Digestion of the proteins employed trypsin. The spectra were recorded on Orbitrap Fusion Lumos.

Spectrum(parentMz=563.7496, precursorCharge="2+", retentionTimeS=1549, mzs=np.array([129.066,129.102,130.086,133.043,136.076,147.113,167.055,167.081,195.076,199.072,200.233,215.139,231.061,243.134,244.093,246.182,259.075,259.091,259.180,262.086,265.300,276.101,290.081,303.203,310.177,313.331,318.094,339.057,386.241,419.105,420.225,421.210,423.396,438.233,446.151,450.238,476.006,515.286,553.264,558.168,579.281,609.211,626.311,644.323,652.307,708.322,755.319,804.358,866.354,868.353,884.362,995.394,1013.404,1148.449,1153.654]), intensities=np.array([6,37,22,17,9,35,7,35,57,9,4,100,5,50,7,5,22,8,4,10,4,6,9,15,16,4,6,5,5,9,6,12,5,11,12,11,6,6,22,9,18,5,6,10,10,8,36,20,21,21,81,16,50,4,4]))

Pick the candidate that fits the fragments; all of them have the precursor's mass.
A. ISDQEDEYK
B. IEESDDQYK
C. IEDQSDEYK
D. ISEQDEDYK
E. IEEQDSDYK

B, namely IEESDDQYK.

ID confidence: 0.99
Annotation: y1-H2O = 129.10, y1-NH3 = 130.09, imm Y = 136.08, y1 = 147.11, a2 = 215.14, internal DD = 231.06, b2 = 243.13, internal DQ = 244.09, internal EE = 259.09, y2 = 310.18, internal SDD = 318.09, y3-H2O = 420.23, y3-NH3 = 421.21, y3 = 438.23, internal SDDQ = 446.15, y4 = 553.26, y6 = 755.32, y7-H2O = 866.35, y7 = 884.36, y8-H2O = 995.39, y8 = 1013.40